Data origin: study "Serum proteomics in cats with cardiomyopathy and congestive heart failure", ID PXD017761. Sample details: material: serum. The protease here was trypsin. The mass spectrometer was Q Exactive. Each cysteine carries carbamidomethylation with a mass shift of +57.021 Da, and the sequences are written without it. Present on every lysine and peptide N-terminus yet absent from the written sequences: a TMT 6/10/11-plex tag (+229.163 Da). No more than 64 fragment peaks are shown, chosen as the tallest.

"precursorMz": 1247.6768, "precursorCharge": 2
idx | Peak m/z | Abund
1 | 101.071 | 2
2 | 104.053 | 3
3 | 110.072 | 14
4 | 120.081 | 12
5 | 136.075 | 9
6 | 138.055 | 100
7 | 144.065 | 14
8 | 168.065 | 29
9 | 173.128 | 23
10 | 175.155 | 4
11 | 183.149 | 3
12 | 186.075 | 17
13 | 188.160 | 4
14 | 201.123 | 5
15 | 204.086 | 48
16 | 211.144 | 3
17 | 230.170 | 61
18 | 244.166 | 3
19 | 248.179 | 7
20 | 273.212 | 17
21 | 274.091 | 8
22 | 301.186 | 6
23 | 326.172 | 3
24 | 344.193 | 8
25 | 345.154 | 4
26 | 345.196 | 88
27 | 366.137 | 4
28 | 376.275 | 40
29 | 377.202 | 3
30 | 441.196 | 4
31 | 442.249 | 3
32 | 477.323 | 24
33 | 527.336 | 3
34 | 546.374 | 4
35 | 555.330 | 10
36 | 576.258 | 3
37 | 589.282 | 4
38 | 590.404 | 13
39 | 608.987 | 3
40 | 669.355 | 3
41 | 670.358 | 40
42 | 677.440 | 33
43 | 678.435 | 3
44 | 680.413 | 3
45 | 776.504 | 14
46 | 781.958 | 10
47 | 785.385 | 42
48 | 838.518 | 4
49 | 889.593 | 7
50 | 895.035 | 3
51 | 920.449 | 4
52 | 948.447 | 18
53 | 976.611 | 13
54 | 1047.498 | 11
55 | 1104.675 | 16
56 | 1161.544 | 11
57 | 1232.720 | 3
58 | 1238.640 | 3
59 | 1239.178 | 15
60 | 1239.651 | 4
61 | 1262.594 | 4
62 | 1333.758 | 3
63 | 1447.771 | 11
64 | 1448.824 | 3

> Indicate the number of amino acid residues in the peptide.
19 residues.

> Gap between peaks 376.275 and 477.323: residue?
A residue mass of 101.048, that of threonine (T), matches the observed gap of 101.048.

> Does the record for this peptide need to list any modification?
No, none.

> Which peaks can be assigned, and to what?
101.071 [Q immonium], 136.075 [Y immonium], 173.128 [internal SL-CO], 183.149 [internal PL-CO], 201.123 [internal SL], 211.144 [internal PL], 230.170 [whole tag], 326.172 [internal PLD], 345.196 [b1], 376.275 [y1], 441.196 [internal PLDD], 442.249 [b2], 477.323 [y2], 527.336 [a3], 555.330 [b3], 590.404 [y3], 670.358 [b4], 677.440 [y4], 776.504 [y5], 785.385 [b5], 889.593 [y6], 920.449 [a6], 948.447 [b6], 976.611 [y7], 1104.675 [y9], 1161.544 [b8], 1232.720 [y10], 1239.178 [precursor-NH3++], 1262.594 [b9]

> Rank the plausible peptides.
DPLDDYVNTQGASLVSLTK (almost certain, 99%)

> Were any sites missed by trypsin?
No missed sites.

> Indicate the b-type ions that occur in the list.
b1, b2, b3, b4, b5, b6, b8 and b9.

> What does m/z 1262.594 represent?
mz=1262.594; ion=b9; description=the first 9 residues (DPLDDYVNT), charge 1+

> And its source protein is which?
Plasminogen (PLG, A0ABI7ZLQ3), residues 20 to 38.